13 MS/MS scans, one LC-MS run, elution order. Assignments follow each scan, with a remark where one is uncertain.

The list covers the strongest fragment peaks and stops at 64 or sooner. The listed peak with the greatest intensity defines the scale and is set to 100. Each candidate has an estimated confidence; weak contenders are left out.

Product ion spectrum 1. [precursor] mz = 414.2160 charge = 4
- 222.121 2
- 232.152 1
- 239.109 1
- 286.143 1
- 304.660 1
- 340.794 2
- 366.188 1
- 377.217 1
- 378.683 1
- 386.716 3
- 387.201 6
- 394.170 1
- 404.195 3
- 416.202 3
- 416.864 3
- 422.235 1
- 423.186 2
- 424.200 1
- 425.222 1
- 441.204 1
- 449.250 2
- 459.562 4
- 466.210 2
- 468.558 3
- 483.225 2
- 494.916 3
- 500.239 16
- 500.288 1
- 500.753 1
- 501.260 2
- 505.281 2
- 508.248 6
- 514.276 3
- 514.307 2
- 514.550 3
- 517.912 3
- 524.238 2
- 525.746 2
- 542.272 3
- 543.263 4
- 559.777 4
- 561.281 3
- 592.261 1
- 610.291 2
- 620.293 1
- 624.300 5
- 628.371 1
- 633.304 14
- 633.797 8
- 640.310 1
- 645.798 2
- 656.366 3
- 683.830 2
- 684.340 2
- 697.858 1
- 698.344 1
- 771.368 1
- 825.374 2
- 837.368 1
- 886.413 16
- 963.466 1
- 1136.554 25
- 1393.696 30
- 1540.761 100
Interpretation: IFKEHLDGGRPGGDR (0.90)
PTMs: none
Elemental formula: C71H112N24O22
Explained intensity: 60%
Cleavages seen: 5 of 14
Ion assignments: 500.288 (b4-H2O), 542.272 (internal-FKEH), 559.777 (y11-H2O^2), 624.300 (y12-H2O^2), 633.304 (y12^2), 886.413 (y9), 1136.554 (y11), 1393.696 (y13), 1540.761 (y14)

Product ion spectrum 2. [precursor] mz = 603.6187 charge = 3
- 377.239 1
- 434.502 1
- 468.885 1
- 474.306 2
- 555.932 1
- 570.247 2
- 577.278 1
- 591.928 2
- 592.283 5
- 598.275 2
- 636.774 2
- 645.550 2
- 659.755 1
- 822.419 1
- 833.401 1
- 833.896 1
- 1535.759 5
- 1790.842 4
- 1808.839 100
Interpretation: GSENM(+15.99)NVTDKNEVISR (0.60)
Ion assignments: 474.306 (y4), 659.755 (b12-NH3^2), 1535.759 (y13), 1808.839 (prec)

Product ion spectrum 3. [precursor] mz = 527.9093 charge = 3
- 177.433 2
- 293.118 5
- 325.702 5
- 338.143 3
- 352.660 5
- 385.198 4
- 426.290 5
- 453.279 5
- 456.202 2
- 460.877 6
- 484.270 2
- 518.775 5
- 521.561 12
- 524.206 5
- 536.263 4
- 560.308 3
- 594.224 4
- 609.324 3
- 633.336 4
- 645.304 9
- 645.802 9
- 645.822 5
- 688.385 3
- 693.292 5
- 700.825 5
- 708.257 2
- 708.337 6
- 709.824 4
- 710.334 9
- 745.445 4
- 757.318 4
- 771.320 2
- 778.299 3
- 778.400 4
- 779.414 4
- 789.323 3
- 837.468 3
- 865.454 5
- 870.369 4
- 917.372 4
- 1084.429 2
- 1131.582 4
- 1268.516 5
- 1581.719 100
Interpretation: YEEAHSSFENAVAK (0.90)
PTMs: none
Elemental formula: C69H100N18O25
Explained intensity: 12%
Cleavages seen: 3 of 13
Ion assignments: 536.263 (y10-H2O^2), 645.304 (y12^2), 645.802 (y12^2 M+1), 700.825 (y13-H2O^2), 709.824 (y13^2), 778.400 (y7)

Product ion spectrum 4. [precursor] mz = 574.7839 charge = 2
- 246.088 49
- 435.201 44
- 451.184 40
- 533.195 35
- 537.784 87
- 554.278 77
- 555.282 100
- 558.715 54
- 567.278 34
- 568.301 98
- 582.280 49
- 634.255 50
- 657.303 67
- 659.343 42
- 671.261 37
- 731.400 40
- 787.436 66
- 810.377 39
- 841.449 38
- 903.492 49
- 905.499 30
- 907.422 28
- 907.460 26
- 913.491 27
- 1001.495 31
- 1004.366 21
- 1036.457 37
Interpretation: MNTADVAAEVK (0.90)
PTMs: none
Elemental formula: C47H81N13O18S
Explained intensity: 13%
Cleavages seen: 3 of 10
Ion assignments: 246.088 (b2), 533.195 (b5), 731.400 (y7), 903.492 (y9)

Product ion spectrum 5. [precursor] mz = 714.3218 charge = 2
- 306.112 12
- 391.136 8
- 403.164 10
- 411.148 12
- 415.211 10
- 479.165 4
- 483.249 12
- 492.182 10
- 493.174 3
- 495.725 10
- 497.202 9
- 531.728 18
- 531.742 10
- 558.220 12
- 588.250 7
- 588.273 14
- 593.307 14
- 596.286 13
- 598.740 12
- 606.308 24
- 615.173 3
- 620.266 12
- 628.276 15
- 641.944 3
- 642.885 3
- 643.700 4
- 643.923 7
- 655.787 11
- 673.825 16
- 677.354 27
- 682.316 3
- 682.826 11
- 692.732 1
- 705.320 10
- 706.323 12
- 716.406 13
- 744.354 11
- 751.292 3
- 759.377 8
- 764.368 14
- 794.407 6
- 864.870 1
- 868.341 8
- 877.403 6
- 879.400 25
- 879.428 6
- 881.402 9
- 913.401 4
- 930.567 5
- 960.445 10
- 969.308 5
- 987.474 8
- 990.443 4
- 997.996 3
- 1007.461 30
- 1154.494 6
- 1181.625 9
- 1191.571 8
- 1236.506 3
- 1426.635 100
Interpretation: TATM(+15.99)QDSAFHFR (0.99)
PTMs: oxidation on M4
Elemental formula: C61H90N18O20S
Explained intensity: 28%
Cleavages seen: 7 of 11
Ion assignments: 403.164 (b4-H2O), 495.725 (y8-NH3^2), 606.308 (y4), 628.276 (y10^2), 677.354 (y5), 682.316 (prec-CH4SO^2), 705.320 (prec-H2O^2), 751.292 (b7), 764.368 (y6), 879.400 (y7), 990.443 (y8-NH3), 1007.461 (y8), 1154.494 (y9), 1236.506 (b11-NH3)

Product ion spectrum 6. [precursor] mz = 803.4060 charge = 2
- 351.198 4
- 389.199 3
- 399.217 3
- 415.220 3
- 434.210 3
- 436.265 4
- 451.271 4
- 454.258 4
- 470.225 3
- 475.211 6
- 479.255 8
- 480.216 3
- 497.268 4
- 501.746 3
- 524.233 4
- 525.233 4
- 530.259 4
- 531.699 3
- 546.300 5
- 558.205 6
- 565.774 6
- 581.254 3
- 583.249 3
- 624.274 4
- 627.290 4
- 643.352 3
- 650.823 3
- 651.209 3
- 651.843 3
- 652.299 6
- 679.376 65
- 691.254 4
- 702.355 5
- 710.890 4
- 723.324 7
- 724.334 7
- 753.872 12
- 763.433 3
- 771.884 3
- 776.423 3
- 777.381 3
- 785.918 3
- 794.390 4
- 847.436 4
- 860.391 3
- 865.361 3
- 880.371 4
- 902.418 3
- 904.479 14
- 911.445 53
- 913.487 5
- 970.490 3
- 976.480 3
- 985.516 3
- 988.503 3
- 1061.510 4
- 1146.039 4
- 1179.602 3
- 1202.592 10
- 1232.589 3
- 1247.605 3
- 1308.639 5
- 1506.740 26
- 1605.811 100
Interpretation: VPTEFQGTVTGDINK (0.90)
PTMs: none
Elemental formula: C70H112N18O25
Explained intensity: 36%
Cleavages seen: 6 of 14
Ion assignments: 415.220 (y8-H2O^2), 702.355 (b6), 753.872 (y14^2), 794.390 (prec-H2O^2), 847.436 (y8), 904.479 (y9), 1179.602 (y11), 1232.589 (b12), 1308.639 (y12), 1506.740 (y14), 1605.811 (prec)

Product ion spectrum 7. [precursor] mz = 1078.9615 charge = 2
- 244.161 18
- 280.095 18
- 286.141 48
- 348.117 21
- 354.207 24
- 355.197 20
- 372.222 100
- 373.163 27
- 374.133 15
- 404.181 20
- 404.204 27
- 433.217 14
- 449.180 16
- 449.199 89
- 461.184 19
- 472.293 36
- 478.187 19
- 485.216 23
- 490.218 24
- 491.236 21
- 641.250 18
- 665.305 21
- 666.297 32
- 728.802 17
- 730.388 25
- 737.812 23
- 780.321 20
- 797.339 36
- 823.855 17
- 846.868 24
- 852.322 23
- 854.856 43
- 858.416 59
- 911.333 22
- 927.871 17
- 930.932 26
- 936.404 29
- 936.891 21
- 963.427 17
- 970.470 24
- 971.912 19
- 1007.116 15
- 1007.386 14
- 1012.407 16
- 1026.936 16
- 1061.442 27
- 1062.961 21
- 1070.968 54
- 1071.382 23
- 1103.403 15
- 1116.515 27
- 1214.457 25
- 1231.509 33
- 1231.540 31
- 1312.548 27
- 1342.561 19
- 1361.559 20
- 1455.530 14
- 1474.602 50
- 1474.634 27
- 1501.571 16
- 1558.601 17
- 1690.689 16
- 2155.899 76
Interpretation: DVAYSFNEDEEEEEVQPK (0.99)
PTMs: none
Elemental formula: C92H133N21O39
Explained intensity: 42%
Cleavages seen: 10 of 17
Ion assignments: 244.161 (y2), 286.141 (b3), 355.197 (y3-NH3), 372.222 (y3), 449.199 (b4), 478.187 (internal-SFNE), 665.305 (b6-H2O), 728.802 (y12-H2O^2), 737.812 (y12^2), 780.321 (b7-NH3), 797.339 (b7), 854.856 (y14^2), 858.416 (y7), 927.871 (y15-NH3^2), 936.404 (y15^2), 971.912 (y16^2), 1116.515 (y9), 1231.540 (y10), 1342.561 (y11-H2O), 1474.602 (y12), 1690.689 (y14-H2O)

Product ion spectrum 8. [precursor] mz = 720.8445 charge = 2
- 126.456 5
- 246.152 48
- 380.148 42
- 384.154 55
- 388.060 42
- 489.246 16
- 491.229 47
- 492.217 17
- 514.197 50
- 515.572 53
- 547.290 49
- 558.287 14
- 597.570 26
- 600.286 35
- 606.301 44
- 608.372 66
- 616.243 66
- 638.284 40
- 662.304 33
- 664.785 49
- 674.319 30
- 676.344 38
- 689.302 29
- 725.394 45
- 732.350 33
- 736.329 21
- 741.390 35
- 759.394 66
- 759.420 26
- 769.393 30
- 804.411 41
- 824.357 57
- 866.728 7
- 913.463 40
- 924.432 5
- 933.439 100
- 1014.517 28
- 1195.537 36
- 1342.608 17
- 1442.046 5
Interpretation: VSASYEQALMDAR (0.90)
PTMs: none
Elemental formula: C60H97N17O22S
Explained intensity: 21%
Cleavages seen: 5 of 12
Ion assignments: 246.152 (y2), 492.217 (y4), 662.304 (y12-H2O^2), 676.344 (y6), 804.411 (y7), 933.439 (y8), 1195.537 (b11)

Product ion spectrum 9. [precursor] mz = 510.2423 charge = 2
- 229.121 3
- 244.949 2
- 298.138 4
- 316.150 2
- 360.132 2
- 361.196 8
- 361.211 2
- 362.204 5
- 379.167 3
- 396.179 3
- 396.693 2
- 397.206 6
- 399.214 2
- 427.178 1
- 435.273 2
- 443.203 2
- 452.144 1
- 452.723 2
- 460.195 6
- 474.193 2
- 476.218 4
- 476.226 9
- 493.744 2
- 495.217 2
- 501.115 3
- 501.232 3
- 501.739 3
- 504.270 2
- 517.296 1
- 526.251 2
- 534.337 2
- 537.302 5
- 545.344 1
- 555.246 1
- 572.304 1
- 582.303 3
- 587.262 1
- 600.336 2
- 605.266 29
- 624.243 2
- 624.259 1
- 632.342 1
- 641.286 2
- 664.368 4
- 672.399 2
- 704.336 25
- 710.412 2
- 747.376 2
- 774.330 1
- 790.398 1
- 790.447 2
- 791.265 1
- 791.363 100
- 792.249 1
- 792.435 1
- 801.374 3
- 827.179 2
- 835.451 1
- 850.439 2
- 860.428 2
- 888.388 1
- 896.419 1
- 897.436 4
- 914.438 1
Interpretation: DLSVEDWR (0.98)
PTMs: none
Elemental formula: C44H66N12O16
Explained intensity: 66%
Cleavages seen: 6 of 7
Ion assignments: 229.121 (b2), 298.138 (b3-H2O), 316.150 (b3), 361.196 (y2), 397.206 (b4-H2O), 452.723 (y7^2), 476.226 (y3), 501.232 (prec-H2O^2), 501.739 (prec-NH3^2), 526.251 (b5-H2O), 587.262 (y4-H2O), 605.266 (y4), 641.286 (b6-H2O), 704.336 (y5), 774.330 (y6-NH3), 791.363 (y6)

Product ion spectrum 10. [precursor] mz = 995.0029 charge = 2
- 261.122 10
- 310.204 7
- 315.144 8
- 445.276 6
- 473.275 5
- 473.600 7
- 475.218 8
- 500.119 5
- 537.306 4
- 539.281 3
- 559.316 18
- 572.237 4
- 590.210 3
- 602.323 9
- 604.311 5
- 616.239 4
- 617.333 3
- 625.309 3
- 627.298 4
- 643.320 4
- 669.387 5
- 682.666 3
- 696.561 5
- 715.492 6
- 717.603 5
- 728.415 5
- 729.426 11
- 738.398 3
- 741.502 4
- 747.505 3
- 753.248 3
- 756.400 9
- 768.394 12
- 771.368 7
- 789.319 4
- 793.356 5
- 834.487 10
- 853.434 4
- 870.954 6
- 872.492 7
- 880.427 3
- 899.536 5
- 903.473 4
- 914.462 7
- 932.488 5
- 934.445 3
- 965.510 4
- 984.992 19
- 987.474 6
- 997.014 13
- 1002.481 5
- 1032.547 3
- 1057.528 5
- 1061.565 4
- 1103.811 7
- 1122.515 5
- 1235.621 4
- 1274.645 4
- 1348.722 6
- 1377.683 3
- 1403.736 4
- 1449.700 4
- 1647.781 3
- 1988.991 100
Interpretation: YPVLEDSGNDGLAVVDGLR (0.90)
PTMs: none
Elemental formula: C86H137N23O31
Explained intensity: 34%
Cleavages seen: 6 of 18
Ion assignments: 261.122 (b2), 473.275 (b4), 559.316 (y5), 602.323 (b5), 729.426 (y7), 899.536 (y9), 1988.991 (prec)

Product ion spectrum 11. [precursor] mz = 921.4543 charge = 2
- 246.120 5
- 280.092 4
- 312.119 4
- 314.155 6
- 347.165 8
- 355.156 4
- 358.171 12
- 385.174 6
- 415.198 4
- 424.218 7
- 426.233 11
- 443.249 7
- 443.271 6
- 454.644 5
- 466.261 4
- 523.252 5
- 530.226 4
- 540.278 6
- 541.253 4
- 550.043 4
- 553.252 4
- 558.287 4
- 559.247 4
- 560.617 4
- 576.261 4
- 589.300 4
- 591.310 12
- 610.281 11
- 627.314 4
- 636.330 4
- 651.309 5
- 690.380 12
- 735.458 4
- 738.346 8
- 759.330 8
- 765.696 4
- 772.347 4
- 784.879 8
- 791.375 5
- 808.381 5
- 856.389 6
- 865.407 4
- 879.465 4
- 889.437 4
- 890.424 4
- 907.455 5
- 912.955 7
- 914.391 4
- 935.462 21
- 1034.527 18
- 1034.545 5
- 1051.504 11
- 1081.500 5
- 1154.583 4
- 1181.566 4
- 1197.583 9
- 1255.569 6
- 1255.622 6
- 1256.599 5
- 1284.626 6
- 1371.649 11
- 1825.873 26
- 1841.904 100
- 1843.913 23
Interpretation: IGSNVSSYVNMVSDTLR (0.90)
PTMs: none
Elemental formula: C77H128N22O28S
Explained intensity: 48%
Cleavages seen: 7 of 16
Ion assignments: 355.156 (b4-NH3), 358.171 (internal-GSNV), 540.278 (b6-H2O), 541.253 (b6-NH3), 558.287 (b6), 591.310 (y5), 627.314 (b7-H2O), 690.380 (y6), 808.381 (b8), 856.389 (y16-NH3^2), 889.437 (b9-H2O), 890.424 (b9-NH3), 907.455 (b9), 912.955 (prec-NH3^2), 935.462 (y8), 1034.527 (y9), 1197.583 (y10), 1284.626 (y11), 1371.649 (y12), 1841.904 (prec)

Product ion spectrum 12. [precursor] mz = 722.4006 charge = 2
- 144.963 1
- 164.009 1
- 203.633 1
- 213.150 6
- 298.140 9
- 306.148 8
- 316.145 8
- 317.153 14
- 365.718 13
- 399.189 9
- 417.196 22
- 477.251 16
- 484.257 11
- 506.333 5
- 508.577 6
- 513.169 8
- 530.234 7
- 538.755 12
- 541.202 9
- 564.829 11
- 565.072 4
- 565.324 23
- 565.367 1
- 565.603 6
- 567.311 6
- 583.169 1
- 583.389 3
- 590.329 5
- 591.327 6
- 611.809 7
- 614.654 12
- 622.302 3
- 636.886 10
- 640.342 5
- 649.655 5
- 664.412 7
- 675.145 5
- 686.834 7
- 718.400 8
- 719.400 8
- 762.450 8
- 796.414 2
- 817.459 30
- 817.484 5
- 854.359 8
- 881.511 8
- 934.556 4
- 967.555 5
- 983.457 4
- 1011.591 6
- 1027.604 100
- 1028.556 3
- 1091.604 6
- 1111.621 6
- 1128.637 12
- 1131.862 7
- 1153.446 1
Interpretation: DSITPLVQLGAMAK (0.90)
PTMs: none
Elemental formula: C63H110N16O20S
Explained intensity: 46%
Cleavages seen: 6 of 13
Ion assignments: 298.140 (b3-H2O), 316.145 (b3), 399.189 (b4-H2O), 417.196 (b4), 477.251 (y5), 564.829 (y11^2), 590.329 (y6), 718.400 (y7), 817.459 (y8), 967.555 (b9), 1027.604 (y10), 1111.621 (y11-NH3), 1128.637 (y11)

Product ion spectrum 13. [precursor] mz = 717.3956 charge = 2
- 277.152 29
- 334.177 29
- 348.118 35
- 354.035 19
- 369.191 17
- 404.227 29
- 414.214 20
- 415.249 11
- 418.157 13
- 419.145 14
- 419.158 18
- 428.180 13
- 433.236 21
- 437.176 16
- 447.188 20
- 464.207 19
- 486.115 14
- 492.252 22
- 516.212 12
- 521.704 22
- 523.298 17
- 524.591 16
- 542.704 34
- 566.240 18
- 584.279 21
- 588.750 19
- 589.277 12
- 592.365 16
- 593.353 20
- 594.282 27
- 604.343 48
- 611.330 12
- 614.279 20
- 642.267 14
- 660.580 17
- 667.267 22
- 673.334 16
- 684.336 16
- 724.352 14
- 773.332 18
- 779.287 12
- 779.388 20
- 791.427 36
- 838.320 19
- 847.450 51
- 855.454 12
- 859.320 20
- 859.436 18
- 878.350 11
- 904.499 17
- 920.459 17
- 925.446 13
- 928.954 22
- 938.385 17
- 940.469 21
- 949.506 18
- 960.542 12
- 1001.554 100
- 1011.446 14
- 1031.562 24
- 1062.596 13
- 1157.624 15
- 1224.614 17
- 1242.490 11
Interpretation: LYGVPLTDLDSIK (0.90)
PTMs: none
Elemental formula: C66H108N14O21
Explained intensity: 20%
Cleavages seen: 5 of 12
Ion assignments: 277.152 (b2), 334.177 (b3), 433.236 (b4), 673.334 (y6-NH3), 791.427 (y7), 904.499 (y8), 1001.554 (y9), 1157.624 (y11)

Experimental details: Sampled organism(s): Nicotiana benthamiana. Agroinfiltrated leaves; biotin 200 µM for 6 h; RIPA lysis, desalting, streptavidin bead enrichment, on-bead trypsin digestion; nanoElute 2 with timsTOF Pro 2, DDA. Anti-Flag immunoprecipitation runs on Q Exactive Plus. Sample details: material: leaf; treatment: TurboID-EYFP-p14 (bait); extract: streptavidin enrichment of biotinylated proteins; dose: 200 µM biotin; time: 40 h post-infiltration plus 6 h biotin; method: timsTOF Pro 2, DDA. Enzyme used for proteolysis: trypsin.